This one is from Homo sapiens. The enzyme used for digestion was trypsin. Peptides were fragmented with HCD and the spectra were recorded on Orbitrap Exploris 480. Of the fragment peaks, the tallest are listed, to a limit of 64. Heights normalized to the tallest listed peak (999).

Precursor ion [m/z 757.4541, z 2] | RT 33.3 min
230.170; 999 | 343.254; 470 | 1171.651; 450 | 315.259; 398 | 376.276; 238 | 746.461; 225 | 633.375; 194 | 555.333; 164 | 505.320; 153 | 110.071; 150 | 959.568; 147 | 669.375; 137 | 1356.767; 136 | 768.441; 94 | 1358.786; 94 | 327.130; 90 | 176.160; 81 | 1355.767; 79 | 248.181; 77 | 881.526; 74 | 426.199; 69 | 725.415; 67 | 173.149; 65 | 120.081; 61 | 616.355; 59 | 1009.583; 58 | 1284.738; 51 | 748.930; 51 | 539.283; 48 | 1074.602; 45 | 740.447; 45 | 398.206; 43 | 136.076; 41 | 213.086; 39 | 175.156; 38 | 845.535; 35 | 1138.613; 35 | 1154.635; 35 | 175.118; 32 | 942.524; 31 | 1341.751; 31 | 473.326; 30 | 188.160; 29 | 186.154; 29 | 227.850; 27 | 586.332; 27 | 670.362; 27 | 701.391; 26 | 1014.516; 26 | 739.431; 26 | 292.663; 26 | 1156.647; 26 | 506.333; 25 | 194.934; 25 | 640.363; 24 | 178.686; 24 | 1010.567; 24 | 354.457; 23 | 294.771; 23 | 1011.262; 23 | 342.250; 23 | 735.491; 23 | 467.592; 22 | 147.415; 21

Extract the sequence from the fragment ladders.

From precursor m/z 757.4541 and charge 2+, the neutral mass comes to 1512.894 Da.

y series | from C-terminus | start H2O + H+ (19.018):
y1 376.276: +357.258 = K(+229.16)
y2 505.320: +129.044 = E
y3 633.375: +128.055 = Q
y4 746.461: +113.086 = L/I
y5 845.535: +99.074 = V
y6 959.568: +114.033 = N
y7 1074.602: +115.034 = a gap consistent with D
y8 1171.651: +97.049 = P
How far from the last y ion to MH+? 342.25 = L/I with the terminal +229.16

Series: b; read from: N-terminus; start: a proton (1.007):
b1 343.254: +342.247 = L/I with the terminal +229.16
b3 555.333: +212.079 = a gap (could be D + P, in either order)
b4 669.375: +114.042 = N
b5 768.441: +99.066 = V
b6 881.526: +113.085 = L/I
b7 1009.583: +128.057 = Q
b8 1138.613: +129.030 = E
Difference between MH+ less water and the last b ion: 357.28 = K(+229.16)

That gives (+229.16)-LP{115.034}NVLQEK(+229.16); these steps do not settle the rest. L stands for leucine or isoleucine, which have the same mass.

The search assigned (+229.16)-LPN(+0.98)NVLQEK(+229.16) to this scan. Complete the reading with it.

115.034: N(+0.98), 115.027 by calculation
Its calculated mass is 1512.892 Da, and the precursor gives 1512.894.

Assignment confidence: 99%
What each peak is: internal PN(+0.98) (213.086), whole tag (230.170), a1 (315.259), internal PN(+0.98)N (327.130), b1 (343.254), y1 (376.276), internal PN(+0.98)NV (426.199), y2 (505.320), internal PN(+0.98)NVL (539.283), b3 (555.333), y8^2 (586.332), y3-NH3 (616.355), y3 (633.375), b4 (669.375), a5 (740.447), y4 (746.461), prec-NH3^2 (748.930), b5 (768.441), y5 (845.535), b6 (881.526), y6 (959.568), b7 (1009.583), y7 (1074.602), b8 (1138.613), y8-NH3 (1154.635), y8 (1171.651)